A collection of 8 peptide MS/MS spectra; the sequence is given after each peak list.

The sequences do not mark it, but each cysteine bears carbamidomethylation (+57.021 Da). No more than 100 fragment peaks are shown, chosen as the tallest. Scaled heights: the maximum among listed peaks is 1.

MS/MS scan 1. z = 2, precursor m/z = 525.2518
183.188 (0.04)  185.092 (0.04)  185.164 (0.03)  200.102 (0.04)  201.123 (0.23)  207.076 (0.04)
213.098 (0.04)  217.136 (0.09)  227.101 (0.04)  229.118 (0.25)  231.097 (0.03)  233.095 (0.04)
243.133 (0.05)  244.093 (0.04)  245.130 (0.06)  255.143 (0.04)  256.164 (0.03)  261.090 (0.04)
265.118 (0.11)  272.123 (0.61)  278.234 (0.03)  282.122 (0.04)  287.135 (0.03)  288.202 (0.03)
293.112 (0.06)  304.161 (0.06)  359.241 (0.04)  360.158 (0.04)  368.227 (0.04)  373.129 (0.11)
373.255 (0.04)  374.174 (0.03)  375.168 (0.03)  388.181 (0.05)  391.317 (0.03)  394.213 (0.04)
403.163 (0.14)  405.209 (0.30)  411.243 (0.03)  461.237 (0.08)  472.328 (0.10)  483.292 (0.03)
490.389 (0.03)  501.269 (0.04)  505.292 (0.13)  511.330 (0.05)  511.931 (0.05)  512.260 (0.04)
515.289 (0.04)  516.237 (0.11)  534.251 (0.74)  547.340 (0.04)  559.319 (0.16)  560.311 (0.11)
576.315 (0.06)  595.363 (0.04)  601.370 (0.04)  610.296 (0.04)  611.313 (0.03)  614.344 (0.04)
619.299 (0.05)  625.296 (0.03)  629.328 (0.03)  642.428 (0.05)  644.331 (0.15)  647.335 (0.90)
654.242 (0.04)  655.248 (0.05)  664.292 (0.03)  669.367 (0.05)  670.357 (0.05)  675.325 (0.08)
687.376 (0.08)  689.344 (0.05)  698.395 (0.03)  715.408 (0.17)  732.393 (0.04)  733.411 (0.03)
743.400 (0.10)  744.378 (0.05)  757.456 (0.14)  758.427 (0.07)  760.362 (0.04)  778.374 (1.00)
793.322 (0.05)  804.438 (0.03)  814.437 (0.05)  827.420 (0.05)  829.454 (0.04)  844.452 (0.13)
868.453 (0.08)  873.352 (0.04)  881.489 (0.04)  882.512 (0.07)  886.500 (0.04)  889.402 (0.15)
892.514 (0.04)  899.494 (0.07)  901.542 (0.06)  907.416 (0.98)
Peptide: (carb)-VEMLETER
Assignment confidence: confident
Other possibilities: -
Observed mass: 1048.489 Da
Interpreted peaks:
  217.136 int(ML-28)
  231.097 int(ET)
  233.095 int(EM-28)
  243.133 int(LE)
  245.130 int(ML)
  261.090 int(EM)
  272.123 b2
  287.135 y2-17
  304.161 y2
  374.174 int(EML)
  375.168 a3
  388.181 y3-17
  403.163 b3
  405.209 y3
  516.237 y4-18
  534.251 y4
  629.328 y5-18
  647.335 y5
  760.362 y6-18
  778.374 y6
  889.402 y7-18
  907.416 y7

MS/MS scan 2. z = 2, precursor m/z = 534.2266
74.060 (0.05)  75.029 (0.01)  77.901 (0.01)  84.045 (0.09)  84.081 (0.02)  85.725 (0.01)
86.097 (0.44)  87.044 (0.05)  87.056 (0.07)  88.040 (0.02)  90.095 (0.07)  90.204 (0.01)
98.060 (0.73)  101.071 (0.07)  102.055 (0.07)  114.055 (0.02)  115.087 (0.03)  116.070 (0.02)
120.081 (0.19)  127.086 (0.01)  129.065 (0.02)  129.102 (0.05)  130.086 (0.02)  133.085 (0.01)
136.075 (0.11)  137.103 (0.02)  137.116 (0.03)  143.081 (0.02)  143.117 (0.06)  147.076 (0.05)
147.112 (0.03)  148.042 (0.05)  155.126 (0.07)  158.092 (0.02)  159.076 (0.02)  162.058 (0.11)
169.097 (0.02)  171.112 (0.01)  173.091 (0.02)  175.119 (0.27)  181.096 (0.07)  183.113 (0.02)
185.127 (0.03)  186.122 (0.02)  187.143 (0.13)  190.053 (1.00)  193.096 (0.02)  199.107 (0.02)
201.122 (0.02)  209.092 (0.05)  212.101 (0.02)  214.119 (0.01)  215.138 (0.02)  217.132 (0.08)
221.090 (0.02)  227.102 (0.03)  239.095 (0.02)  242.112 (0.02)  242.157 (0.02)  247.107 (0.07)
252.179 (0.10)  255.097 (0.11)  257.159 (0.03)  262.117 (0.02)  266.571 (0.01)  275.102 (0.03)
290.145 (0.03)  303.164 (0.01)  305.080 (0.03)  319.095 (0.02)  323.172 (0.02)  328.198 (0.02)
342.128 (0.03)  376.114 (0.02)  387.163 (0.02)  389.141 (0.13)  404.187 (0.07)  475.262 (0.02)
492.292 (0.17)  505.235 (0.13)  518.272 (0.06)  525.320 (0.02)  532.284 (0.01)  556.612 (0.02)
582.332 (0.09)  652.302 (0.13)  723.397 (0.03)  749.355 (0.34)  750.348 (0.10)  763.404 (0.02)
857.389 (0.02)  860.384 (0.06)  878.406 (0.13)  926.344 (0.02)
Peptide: (ac)-M(ox)EPFTNDR
Assignment confidence: confident
Other possibilities: -
Observed mass: 1066.439 Da
Interpreted peaks:
  74.060 immonium T
  84.045 immonium E-18
  87.056 immonium N
  88.040 immonium D
  102.055 immonium E
  120.081 immonium F
  158.092 y1-17
  162.058 a1
  175.119 y1
  190.053 b1
  255.097 b2-64
  290.145 y2
  319.095 b2
  387.163 y3-17
  404.187 y3
  505.235 y4
  652.302 y5
  749.355 y6
  860.384 y7-18
  878.406 y7

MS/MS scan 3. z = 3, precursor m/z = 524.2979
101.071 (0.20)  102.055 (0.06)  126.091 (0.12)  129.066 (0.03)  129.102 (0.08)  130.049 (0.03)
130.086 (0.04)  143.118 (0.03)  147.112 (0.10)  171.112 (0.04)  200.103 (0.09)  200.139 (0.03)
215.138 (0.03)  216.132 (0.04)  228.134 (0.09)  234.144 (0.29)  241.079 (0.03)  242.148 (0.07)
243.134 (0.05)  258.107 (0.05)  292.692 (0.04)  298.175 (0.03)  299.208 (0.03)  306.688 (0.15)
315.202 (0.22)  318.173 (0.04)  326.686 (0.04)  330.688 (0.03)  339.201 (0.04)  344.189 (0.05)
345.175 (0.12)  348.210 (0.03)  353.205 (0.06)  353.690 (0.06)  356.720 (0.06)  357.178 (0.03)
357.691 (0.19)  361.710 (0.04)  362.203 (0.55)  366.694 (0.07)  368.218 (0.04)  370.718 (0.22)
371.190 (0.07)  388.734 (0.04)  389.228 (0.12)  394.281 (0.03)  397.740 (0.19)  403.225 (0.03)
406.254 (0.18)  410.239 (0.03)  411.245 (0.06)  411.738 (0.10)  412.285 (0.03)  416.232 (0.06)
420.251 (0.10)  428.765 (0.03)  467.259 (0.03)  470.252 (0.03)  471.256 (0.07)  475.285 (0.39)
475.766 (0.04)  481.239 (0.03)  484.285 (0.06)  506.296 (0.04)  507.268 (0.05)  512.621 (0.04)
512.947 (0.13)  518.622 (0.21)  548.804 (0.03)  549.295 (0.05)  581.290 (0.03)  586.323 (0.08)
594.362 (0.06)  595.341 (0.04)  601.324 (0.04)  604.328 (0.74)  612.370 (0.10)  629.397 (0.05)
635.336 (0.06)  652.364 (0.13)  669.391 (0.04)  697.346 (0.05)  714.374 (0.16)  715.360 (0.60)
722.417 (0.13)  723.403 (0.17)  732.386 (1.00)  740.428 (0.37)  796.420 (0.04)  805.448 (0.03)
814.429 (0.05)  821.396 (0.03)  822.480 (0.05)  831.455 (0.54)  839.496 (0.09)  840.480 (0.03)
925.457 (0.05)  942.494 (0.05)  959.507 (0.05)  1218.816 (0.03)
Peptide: (ac)-KKLEAQVQELQSK
Assignment confidence: confident
Other possibilities: -
Observed mass: 1569.872 Da
Interpreted peaks:
  101.071 immonium Q
  102.055 immonium E
  129.102 y1-18
  130.086 y1-17
  143.118 a1
  147.112 y1
  171.112 b1
  200.103 int(AQ)
  200.139 int(QV-28)
  215.138 int(LE-28)
  216.132 y2-18
  228.134 int(QV)
  234.144 y2
  242.148 int(LQ)
  243.134 int(LE)
  258.107 int(QE)
  298.175 b5-17^2
  299.208 b2
  306.688 b5^2
  344.189 y3-18
  345.175 y3-17
  357.178 int(VQE)
  357.691 y6-18^2
  361.710 b6-18^2
  362.203 y3
  366.694 y6^2
  370.718 b6^2
  371.190 int(QEL)
  394.281 b3-18
  411.245 b7-18^2
  411.738 b7-17^2
  416.232 y7^2
  420.251 b7^2
  471.256 y8-18^2
  475.285 y4
  475.766 b8-17^2
  484.285 b8^2
  507.268 y9-17^2
  518.622 precursor-17^3
  548.804 b9^2
  586.323 y5-18
  594.362 b5-18
  595.341 b5-17
  604.328 y5
  612.370 b5
  714.374 y6-18
  715.360 y6-17
  722.417 b6-18
  723.403 b6-17
  732.386 y6
  740.428 b6
  814.429 y7-17
  831.455 y7
  839.496 b7
  942.494 y8-17
  959.507 y8

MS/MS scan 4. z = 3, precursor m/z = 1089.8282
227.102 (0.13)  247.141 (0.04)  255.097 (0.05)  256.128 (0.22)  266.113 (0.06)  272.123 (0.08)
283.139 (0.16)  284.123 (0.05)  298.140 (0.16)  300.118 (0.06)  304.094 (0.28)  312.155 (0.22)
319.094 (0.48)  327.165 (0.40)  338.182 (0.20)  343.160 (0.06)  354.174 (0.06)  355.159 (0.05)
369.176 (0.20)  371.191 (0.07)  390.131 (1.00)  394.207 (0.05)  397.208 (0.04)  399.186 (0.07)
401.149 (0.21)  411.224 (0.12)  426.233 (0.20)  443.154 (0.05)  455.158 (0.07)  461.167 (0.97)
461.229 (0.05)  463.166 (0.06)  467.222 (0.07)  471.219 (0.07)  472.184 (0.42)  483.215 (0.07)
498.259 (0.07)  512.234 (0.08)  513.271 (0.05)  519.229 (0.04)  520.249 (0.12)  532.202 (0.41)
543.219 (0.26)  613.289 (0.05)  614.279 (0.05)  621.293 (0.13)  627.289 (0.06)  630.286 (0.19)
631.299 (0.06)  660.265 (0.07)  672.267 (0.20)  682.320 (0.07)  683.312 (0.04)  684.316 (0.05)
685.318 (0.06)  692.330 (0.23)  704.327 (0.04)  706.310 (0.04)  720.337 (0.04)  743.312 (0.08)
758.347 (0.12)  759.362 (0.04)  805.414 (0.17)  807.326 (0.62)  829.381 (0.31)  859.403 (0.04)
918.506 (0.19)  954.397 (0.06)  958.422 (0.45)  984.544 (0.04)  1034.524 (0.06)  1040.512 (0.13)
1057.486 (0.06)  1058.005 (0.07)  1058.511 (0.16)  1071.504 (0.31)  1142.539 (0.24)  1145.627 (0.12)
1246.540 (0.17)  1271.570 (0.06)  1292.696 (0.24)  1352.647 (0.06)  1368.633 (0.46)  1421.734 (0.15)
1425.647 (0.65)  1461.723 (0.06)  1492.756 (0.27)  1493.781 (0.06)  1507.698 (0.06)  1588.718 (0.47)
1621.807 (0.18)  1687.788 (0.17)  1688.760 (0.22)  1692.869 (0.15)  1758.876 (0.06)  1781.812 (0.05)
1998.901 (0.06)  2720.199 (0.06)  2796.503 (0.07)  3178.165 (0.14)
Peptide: (ac)-M(ox)EAAAQFFVESPDVVYGPEAIEAQYEYR
Assignment confidence: confident
Other possibilities: -
Observed mass: 3266.463 Da
Interpreted peaks:
  227.102 int(PE)
  247.141 int(FV)
  255.097 b2-64
  266.113 int(GPE-18)
  272.123 int(EAA)
  284.123 int(GPE)
  298.140 int(PEA)
  300.118 int(SPD)
  312.155 int(PDV)
  319.094 b2
  338.182 y2
  343.160 int(EAAA)
  355.159 int(GPEA)
  390.131 b3
  394.207 int(FFV)
  399.186 int(SPDV)
  411.224 int(PDVV)
  443.154 b4-18
  461.167 b4
  467.222 y3
  532.202 b5
  627.289 y10-18^2
  630.286 y4
  660.265 b6
  704.327 y12-18^2
  758.347 y5
  807.326 b7
  829.381 y6
  954.397 b8
  958.422 y7
  1071.504 y8
  1142.539 y9
  1271.570 y10
  1368.633 y11
  1425.647 y12
  1588.718 y13
  1687.788 y14

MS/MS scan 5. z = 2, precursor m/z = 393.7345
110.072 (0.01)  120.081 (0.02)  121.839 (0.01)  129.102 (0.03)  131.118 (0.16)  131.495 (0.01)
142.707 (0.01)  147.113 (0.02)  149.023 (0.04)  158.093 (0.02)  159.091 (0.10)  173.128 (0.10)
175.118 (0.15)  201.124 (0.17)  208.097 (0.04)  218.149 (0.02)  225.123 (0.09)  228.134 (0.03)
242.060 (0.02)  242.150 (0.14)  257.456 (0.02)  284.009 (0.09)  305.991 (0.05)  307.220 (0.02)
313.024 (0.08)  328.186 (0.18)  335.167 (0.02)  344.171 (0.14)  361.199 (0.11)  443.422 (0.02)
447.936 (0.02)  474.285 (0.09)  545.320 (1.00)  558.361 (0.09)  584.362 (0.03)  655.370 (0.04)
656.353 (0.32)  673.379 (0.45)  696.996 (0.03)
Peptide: IQALWR
Assignment confidence: confident
Other possibilities: -
Observed mass: 785.454 Da
Interpreted peaks:
  158.093 y1-17
  159.091 immonium W
  175.118 y1
  225.123 b2-17
  242.150 b2
  344.171 y2-17
  361.199 y2
  474.285 y3
  545.320 y4
  656.353 y5-17
  673.379 y5

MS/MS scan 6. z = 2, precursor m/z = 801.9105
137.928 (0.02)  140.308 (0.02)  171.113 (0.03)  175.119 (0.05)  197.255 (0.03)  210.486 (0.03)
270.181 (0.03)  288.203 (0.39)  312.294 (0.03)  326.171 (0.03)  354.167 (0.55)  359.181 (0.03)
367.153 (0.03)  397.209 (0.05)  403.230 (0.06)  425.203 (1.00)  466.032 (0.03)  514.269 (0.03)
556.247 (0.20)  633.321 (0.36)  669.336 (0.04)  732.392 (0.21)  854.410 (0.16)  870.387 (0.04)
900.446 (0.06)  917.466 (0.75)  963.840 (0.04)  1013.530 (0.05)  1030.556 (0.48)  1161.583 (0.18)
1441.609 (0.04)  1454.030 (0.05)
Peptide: QELAMLNAVTEDLR
Assignment confidence: confident
Other possibilities: -
Observed mass: 1601.806 Da
Interpreted peaks:
  171.113 int(AV)
  175.119 y1
  288.203 y2
  354.167 b3-17
  403.230 y3
  425.203 b4-17
  556.247 b5-17
  633.321 y5
  732.392 y6
  854.410 b8-17
  900.446 y8-17
  917.466 y8
  1013.530 y9-17
  1030.556 y9
  1161.583 y10

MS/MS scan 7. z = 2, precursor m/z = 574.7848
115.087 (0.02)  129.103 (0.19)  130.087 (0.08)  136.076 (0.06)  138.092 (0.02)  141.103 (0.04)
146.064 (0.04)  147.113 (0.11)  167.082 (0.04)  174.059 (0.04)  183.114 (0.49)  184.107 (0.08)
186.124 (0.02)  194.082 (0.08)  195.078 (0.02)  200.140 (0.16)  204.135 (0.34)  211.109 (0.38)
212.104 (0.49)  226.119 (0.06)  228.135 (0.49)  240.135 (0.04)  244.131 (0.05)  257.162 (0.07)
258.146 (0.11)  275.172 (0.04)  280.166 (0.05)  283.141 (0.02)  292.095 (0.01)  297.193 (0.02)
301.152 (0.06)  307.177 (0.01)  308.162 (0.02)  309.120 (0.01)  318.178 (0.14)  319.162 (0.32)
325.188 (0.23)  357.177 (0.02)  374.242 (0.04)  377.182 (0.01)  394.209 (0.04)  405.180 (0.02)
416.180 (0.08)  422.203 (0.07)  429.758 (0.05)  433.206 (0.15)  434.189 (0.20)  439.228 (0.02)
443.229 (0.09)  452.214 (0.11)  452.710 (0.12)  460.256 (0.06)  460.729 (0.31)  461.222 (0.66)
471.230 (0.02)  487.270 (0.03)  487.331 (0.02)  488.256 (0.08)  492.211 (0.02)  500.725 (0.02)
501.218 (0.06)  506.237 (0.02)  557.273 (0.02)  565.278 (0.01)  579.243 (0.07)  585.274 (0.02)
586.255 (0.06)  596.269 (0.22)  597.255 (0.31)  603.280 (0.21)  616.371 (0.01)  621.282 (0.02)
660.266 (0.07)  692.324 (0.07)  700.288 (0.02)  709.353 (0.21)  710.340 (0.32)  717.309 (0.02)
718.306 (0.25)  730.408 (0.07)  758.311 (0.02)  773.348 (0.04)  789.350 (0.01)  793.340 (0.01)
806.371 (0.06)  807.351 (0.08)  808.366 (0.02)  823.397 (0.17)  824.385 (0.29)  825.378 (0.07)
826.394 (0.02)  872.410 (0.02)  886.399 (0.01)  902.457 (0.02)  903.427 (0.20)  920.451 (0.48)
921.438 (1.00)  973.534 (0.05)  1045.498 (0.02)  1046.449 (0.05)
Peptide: LNPNLYDN(deam)GK
Assignment confidence: fairly confident
Other possibilities: LNPN(deam)LYDNGK - doubtful
Positional isomers that this scan does not fully resolve.
Observed mass: 1147.555 Da
Interpreted peaks (first sequence):
  129.103 y1-18
  130.087 y1-17
  136.076 immonium Y
  147.113 y1
  184.107 int(NP-28)
  186.124 y2-18
  200.140 a2
  204.135 y2
  211.109 b2-17
  212.104 int(NP)
  228.135 b2
  297.193 a3
  301.152 y3-18
  307.177 b3-18
  308.162 b3-17
  319.162 y3
  325.188 b3
  416.180 y4-18
  422.203 b4-17
  434.189 y4
  439.228 b4
  452.214 y8-18^2
  452.710 y8-17^2
  461.222 y8^2
  488.256 int(PNLY)
  579.243 y5-18
  597.255 y5
  603.280 int(PNLYD)
  692.324 y6-18
  710.340 y6
  718.306 int(PNLYDN(deam))
  806.371 y7-18
  807.351 y7-17
  824.385 y7
  903.427 y8-18
  921.438 y8

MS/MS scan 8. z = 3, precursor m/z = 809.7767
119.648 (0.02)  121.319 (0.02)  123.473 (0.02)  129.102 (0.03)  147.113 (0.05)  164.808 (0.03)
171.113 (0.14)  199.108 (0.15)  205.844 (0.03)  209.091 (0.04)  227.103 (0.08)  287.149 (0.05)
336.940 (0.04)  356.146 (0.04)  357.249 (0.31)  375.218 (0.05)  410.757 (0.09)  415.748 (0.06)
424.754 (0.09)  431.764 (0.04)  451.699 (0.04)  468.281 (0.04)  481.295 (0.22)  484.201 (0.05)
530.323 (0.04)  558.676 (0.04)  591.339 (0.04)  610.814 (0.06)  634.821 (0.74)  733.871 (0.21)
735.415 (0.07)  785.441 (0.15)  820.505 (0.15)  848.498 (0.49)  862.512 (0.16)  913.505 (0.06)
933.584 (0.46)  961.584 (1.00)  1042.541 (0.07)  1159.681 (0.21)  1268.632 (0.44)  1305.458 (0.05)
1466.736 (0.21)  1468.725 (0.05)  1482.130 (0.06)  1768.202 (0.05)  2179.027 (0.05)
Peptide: VPRPPSTLLPTPEEQGELEPLK
Assignment confidence: fairly confident
Other possibilities: -
Observed mass: 2426.308 Da
Interpreted peaks:
  129.102 y1-18
  147.113 y1
  171.113 int(PT-28)
  199.108 int(PT)
  209.091 int(PE-18)
  227.103 int(PE)
  356.146 int(PEE)
  357.249 y3
  415.748 b8-18^2
  424.754 b8^2
  468.281 y4-18
  481.295 b9^2
  484.201 int(PEEQ)
  634.821 y11^2
  733.871 y13^2
  735.415 b7
  785.441 y7
  820.505 a8
  848.498 b8
  913.505 y8
  933.584 a9
  961.584 b9
  1042.541 y9
  1159.681 b11
  1268.632 y11
  1466.736 y13

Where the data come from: Organism of origin: Homo sapiens. Proteins were digested with trypsin. Precursors were fragmented using HCD.